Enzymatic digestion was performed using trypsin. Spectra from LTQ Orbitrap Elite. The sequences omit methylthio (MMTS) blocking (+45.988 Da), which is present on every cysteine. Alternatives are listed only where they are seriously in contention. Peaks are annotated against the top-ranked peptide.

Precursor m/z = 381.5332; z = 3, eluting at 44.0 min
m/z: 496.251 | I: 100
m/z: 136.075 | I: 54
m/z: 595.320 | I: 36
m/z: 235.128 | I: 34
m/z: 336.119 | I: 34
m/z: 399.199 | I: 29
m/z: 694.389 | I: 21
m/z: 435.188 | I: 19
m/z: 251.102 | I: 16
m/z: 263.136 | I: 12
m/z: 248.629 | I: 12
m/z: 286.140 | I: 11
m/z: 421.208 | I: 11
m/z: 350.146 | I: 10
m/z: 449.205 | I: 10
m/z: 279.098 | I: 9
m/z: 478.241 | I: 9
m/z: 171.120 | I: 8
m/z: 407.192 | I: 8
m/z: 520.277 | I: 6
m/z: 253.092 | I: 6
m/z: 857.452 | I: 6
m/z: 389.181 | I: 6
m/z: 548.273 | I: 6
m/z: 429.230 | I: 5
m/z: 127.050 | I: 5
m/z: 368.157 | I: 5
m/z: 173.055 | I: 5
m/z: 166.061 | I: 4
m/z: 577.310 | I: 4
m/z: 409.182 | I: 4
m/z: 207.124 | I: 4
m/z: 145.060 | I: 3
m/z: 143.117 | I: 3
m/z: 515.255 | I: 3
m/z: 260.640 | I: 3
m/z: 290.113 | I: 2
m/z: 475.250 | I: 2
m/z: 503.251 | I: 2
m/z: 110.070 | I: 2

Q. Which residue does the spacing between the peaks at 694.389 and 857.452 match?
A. Spacing 163.063 -> tyrosine (Y), residue mass 163.063.

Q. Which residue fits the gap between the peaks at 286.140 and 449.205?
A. They sit 163.065 apart, and that matches tyrosine (Y) (residue mass 163.063).

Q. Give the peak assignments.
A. 399.199 [y3] | 496.251 [y4] | 248.629 [y4++] | 595.320 [y5] | 694.389 [y6] | 857.452 [y7] | 429.230 [y7++] | 515.255 [y9++] | 286.140 [b3] | 449.205 [b4] | 548.273 [b5] | 478.241 [y4-H2O] | 577.310 [y5-H2O] | 143.117 [a2] | 421.208 [a4] | 520.277 [a5] | 145.060 [GD-CO internal] | 173.055 [GD internal] | 251.102 [DY-CO internal] | 253.092 [HD internal] | 279.098 [DY internal] | 336.119 [GDY internal] | 350.146 [PHD internal] | 435.188 [GDYV internal] | 110.070 [H immonium] | 136.075 [Y immonium]

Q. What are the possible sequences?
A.
#1 IGDYVVPHDK	99%

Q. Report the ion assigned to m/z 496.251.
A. Identity of m/z 496.251: y4 - the last 4 residues (PHDK), charge 1+.

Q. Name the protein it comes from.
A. Transthyretin-like family protein (HPBE_LOCUS9296, A0A183FP04), residues 99 to 108.

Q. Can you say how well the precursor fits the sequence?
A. The computed m/z is 381.5329; the error is therefore +0.9 ppm.

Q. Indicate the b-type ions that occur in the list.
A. b3, b4 and b5.